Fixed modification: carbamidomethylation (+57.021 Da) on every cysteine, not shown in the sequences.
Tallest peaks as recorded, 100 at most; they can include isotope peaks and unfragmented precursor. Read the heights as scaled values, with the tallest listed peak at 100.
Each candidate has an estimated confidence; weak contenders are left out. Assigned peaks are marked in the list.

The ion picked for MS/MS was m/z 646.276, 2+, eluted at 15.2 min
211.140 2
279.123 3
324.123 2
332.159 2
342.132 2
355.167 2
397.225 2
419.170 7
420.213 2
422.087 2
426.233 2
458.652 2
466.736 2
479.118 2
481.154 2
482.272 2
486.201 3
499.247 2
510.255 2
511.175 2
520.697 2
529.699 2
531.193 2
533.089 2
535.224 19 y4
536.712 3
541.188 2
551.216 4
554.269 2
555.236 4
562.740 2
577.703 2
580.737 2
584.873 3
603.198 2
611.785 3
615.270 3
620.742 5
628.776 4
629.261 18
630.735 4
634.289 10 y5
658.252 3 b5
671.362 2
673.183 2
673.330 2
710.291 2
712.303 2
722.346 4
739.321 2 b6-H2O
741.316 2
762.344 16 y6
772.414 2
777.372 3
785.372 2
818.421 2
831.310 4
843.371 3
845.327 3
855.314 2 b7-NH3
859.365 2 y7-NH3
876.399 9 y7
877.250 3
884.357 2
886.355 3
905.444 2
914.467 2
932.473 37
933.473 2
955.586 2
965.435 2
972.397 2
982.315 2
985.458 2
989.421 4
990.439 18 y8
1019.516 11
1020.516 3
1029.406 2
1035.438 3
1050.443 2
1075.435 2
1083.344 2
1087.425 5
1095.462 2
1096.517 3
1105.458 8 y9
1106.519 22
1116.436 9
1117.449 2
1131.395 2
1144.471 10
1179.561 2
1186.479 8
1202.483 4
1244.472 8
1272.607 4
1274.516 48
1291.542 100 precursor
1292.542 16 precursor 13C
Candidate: WDNNQVDNMR (confidence 0.99)
Cleavages seen: 6 of 9; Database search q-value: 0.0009; Protein: ArfGap-domain-containing protein (PDIGIT_LOCUS14929, A0A9W4UUJ3); Position in protein: 75-84; Protein's organism: Periconia digitata; Observed mass: 1290.537 Da

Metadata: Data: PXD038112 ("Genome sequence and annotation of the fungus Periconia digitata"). The sample was obtained from Periconia digitata. Recorded for this sample: strain: Y3 (CNCM I-4278); material: mycelium. The proteins were cleaved with trypsin. Acquisition instrument: timsTOF Pro.